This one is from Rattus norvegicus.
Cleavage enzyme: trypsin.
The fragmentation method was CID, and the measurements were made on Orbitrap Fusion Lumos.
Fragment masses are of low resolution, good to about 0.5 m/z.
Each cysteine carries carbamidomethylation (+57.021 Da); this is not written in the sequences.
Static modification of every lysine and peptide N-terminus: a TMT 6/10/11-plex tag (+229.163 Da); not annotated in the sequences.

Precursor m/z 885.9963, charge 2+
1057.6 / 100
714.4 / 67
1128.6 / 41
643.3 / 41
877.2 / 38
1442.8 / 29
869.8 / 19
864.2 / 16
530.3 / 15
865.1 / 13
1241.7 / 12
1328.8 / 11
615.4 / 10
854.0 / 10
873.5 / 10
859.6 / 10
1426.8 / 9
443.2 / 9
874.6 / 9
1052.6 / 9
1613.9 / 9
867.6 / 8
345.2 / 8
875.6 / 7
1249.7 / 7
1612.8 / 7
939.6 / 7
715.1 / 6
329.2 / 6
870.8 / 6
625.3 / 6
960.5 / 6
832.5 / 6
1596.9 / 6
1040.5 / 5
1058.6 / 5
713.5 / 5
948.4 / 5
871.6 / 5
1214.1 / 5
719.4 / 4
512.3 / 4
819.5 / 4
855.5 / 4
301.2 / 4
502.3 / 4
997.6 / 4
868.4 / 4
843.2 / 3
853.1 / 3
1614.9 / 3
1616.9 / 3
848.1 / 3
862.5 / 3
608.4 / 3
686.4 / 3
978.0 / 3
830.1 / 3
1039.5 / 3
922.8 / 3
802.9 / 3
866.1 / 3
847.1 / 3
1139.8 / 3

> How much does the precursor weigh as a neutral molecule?
The calculation (m/z − 1.00728) × 2 returns 1769.978 Da.

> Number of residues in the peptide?
16 amino acid residues.

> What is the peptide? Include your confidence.
VNSLAPGAISGTEGLR
Confidence in the match: confident
Could also be: none found

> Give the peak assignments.
301.2	a1
329.2	b1
345.2	y3
443.2	b2
502.3	a3
512.3	b3-18
530.3	b3
615.4	a4
625.3	b4-18
643.3	b4
686.4	a5
714.4	b5
719.4	y7
832.5	y8
877.2	parent-18^2
939.6	b8
960.5	y10
1039.5	y11-18
1040.5	y11-17
1052.6	b9
1057.6	y11
1058.6	y11 isotope
1128.6	y12
1241.7	y13
1328.8	y14
1426.8	b13
1442.8	y15
1596.9	b15